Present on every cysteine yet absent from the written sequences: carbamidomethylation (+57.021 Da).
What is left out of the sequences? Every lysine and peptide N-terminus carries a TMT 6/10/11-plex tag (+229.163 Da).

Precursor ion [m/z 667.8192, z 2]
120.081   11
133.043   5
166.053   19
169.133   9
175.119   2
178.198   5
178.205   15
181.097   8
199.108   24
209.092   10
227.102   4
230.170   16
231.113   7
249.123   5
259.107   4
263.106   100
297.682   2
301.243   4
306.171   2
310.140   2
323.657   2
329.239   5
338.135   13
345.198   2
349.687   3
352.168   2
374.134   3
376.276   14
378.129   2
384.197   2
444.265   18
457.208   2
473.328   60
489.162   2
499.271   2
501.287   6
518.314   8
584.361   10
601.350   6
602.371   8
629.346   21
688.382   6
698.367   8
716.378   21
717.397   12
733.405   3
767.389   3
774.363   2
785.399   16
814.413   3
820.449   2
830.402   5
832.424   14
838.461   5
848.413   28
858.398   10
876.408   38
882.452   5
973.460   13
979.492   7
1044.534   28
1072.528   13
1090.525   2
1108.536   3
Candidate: VDGQSCPVPM[Oxidation]
Confidence in the match: 0.98
Formula: C52[13C]4H92N13[15N]O19S2; Calculated monoisotopic mass: 1333.6209 Da; Protein match: Antithrombin-III (Serpinc1, P32261); Position in protein: 275-284; Organism: Mus musculus; Termini: one end was not made by the enzyme
Ions assigned: 166.053 (y1) | 263.106 (y2) | 329.239 (b1) | 444.265 (b2) | 501.287 (b3) | 629.346 (b4) | 716.378 (b5) | 876.408 (b6) | 973.460 (b7) | 1072.528 (b8) | 199.108 (y2-CH4SO) | 698.367 (b5-H2O) | 858.398 (b6-H2O) | 301.243 (a1) | 601.350 (a4) | 688.382 (a5) | 848.413 (a6) | 1044.534 (a8) | 133.043 (imm(C(cam))) | 230.170 (intact tag)

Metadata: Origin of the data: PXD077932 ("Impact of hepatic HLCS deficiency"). This sample is of Mus musculus origin. Sample details: run type: fraction series; material: liver; genotype: Hlcs floxed; time: 24 h fasted; tmt mix: eGFP-injected control and iCre-injected Hlcs liver knockout; fraction: 9. Proteins were subjected to digestion with trypsin. Tandem mass spectra were obtained on Orbitrap Fusion Lumos by means of HCD fragmentation.